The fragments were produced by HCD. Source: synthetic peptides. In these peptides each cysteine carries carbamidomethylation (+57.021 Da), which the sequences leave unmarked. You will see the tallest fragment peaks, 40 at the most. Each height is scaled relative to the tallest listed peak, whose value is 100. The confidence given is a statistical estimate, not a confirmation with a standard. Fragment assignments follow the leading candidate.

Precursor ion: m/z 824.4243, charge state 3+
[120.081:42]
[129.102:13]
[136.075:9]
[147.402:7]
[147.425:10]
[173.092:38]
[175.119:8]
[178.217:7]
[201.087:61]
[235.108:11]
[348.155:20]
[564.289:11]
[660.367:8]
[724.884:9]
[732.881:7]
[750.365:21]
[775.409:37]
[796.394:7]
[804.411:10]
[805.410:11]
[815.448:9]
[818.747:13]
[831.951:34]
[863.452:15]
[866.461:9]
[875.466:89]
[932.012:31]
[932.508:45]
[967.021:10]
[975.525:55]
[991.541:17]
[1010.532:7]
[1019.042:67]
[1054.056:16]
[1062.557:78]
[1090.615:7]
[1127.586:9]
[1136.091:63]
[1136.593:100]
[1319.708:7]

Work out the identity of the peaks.
175.119: y1 +R
564.289: y4 +FQN
750.365: y5 +W
863.452: y6 +I
991.541: y7 +K
1090.615: y8 +V
660.367: y10 2+ +TQ
724.884: y11 2+ +E
775.409: y12 2+ +T
831.951: y13 2+ +L
875.466: y14 2+ +S
932.012: y15 2+ +L
975.525: y16 2+ +S
1019.042: y17 2+ +S
1062.557: y18 2+ +S
1136.091: y19 2+ +F
201.087: b2 +AE
348.155: b3 +F
866.461: y14-H2O 2+
967.021: y16-NH3 2+
1010.532: y17-NH3 2+
1127.586: y19-NH3 2+
796.394: b15-NH3 2+
173.092: a2
818.747: precursor-NH3 3+
235.108: int(FS)
120.081: F immonium
932.508: y15 2+ M+1
1136.593: y19 2+ M+1

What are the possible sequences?
  AEFSSSLSLTETQVKIWFQNR - 99%